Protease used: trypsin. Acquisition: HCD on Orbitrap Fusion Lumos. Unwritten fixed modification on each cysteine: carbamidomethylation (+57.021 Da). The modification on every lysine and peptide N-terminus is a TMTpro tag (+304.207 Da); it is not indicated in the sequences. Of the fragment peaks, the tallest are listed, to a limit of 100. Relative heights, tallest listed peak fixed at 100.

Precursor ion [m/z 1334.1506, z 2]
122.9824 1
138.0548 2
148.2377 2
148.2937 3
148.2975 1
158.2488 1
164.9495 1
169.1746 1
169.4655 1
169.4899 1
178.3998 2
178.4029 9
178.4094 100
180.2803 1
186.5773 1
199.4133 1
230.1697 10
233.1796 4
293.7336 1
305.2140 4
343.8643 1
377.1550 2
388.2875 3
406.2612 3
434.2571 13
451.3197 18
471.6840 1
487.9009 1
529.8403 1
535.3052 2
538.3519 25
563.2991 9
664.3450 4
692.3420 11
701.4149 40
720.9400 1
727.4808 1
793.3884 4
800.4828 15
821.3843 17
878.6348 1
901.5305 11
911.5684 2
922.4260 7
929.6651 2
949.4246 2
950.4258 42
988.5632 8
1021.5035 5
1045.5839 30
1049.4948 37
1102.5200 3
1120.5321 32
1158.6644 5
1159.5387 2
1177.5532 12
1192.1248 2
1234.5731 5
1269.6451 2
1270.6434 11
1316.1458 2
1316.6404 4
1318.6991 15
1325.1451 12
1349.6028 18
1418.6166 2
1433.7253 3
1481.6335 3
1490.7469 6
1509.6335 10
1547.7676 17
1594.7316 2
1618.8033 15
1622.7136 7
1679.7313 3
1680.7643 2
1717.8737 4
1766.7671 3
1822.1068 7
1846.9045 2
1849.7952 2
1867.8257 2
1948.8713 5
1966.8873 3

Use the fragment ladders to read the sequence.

Converting the precursor at m/z 1334.1506 (2+) to neutral mass gives 2666.287 Da.

y ladder from the C-terminus, baseline water + proton = 19.018:
y1 451.3197: +432.3019 = K(+304.21)
y2 538.3519: +87.0322 = S
y3 701.4149: +163.0630 = Y
y4 800.4828: +99.0679 = V
y5 901.5305: +101.0477 = T
y6 988.5632: +87.0327 = S
y7 1045.5839: +57.0207 = G
y8 1158.6644: +113.0805 = L/I
y9 1318.6991: +160.0347 = C(+57.02)
y10 1433.7253: +115.0262 = D
y11 1490.7469: +57.0216 = G
y12 1547.7676: +57.0207 = G
y13 1618.8033: +71.0357 = A
y14 1717.8737: +99.0704 = V
y15 1846.9045: +129.0308 = E
End of the y ladder to MH+: 820.39 = a gap, not read here

b series read N-terminus first; origin at a proton (1.007):
b1 434.2571: +433.2498 = E with the terminal +304.21
b2 563.2991: +129.0420 = E
b3 692.3420: +129.0429 = E
b4 821.3843: +129.0423 = E
b5 950.4258: +129.0415 = E
b6 1049.4948: +99.0690 = V
b7 1120.5321: +71.0373 = A
b8 1177.5532: +57.0211 = G
b9 1234.5731: +57.0199 = G
b10 1349.6028: +115.0297 = D
b11 1509.6335: +160.0307 = C(+57.02)
b12 1622.7136: +113.0801 = L/I
b13 1679.7313: +57.0177 = G
b14 1766.7671: +87.0358 = S
b15 1867.8257: +101.0586 = T
b16 1966.8873: +99.0616 = V
What remains between the final b ion and the whole peptide (MH+, less water)? 682.40 = a gap, not read here

Result: EEEEEVAGGDCIGSTVYSK, 2666.288 Da (calculated). The mass differences alone cannot distinguish L from I.

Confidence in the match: near certain
Fragment annotation: 451.3197: y1; 538.3519: y2; 701.4149: y3; 800.4828: y4; 901.5305: y5; 988.5632: y6; 1045.5839: y7; 1158.6644: y8; 1318.6991: y9; 1433.7253: y10; 1490.7469: y11; 1547.7676: y12; 1618.8033: y13; 1717.8737: y14; 1846.9045: y15; 434.2571: b1; 563.2991: b2; 692.3420: b3; 821.3843: b4; 950.4258: b5; 1049.4948: b6; 1120.5321: b7; 1177.5532: b8; 1234.5731: b9; 1349.6028: b10; 1509.6335: b11; 1622.7136: b12; 1679.7313: b13; 1766.7671: b14; 1867.8257: b15; 1966.8873: b16; 1102.5200: b7-H2O; 1159.5387: b8-H2O; 1849.7952: b15-H2O; 1948.8713: b16-H2O; 406.2612: a1; 535.3052: a2; 664.3450: a3; 793.3884: a4; 922.4260: a5; 1021.5035: a6; 1481.6335: a11; 1594.7316: a12; 1325.1451: prec-H2O²⁺; 305.2140: whole tag